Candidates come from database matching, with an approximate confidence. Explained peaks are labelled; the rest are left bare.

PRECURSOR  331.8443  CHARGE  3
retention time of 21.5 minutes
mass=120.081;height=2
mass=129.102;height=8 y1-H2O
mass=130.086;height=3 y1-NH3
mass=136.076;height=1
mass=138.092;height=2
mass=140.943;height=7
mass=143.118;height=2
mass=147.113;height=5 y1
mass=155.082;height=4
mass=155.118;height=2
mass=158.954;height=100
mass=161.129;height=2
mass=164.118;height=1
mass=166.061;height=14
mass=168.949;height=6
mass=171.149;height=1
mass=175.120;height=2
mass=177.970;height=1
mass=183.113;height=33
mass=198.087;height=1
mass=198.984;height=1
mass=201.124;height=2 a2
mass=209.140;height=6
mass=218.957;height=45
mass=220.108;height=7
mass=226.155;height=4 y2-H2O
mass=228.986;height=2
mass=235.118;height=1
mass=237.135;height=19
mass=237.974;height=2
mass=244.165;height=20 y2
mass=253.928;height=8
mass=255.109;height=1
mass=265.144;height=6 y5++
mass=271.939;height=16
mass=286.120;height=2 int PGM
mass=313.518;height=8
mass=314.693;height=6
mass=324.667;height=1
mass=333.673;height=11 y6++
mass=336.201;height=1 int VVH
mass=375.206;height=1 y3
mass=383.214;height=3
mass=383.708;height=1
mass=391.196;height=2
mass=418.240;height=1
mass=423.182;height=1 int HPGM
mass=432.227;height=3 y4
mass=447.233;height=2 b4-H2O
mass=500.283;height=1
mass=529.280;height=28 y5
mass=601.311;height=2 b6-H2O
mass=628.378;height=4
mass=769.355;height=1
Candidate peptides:
  EVVHPGMPK, 99%
Elemental formula: C44H72N12O12S
Precursor mass error: -0.3 ppm
Matched intensity: 24%
Observed mass: 992.511 Da
Residues whose order the peaks leave open: E1-V3

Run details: The sample: organism: Metallosphaera javensis; material: whole cells; treatment: none (host monoculture). Proteolytic enzyme: trypsin. Fragmentation: HCD; instrument: Orbitrap Exploris 480.